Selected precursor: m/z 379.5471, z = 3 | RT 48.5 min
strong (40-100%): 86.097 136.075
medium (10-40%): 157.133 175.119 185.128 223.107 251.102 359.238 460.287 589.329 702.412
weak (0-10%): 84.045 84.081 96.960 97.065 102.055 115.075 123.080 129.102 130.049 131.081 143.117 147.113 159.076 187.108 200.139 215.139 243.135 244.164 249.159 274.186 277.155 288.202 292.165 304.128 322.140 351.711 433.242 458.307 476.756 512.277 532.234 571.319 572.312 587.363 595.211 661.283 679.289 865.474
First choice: LASYLEK[Carboxymethyl]VR (75%); something unlisted (25%)
Peak annotations:
  86.097 imm. L/I
  136.075 imm. Y
  702.412 y5
  223.107 internal-SY-CO
  589.329 y4
  157.133 a2
  175.119 y1
  251.102 internal-SY
  460.287 y3
  185.128 b2
  102.055 imm. E
  304.128 internal-ASY-H2O
  433.242 y6(2+)
  865.474 y6
  84.045 imm. E-H2O
  249.159 internal-YL-CO
  351.711 y5(2+)
  476.756 y7(2+)
  274.186 y2
  131.081 internal-AS-CO
  159.076 internal-AS
  322.140 internal-ASY
  277.155 internal-YL
  215.139 internal-LE-CO
  571.319 y4-H2O
  244.164 a3
  512.277 y8(2+)
  243.135 internal-LE

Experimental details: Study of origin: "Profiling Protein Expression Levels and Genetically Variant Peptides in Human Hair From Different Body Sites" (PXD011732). The sample is from Homo sapiens. The protease here was trypsin. Mass spectrometer: Q Exactive. Fragmentation method: HCD.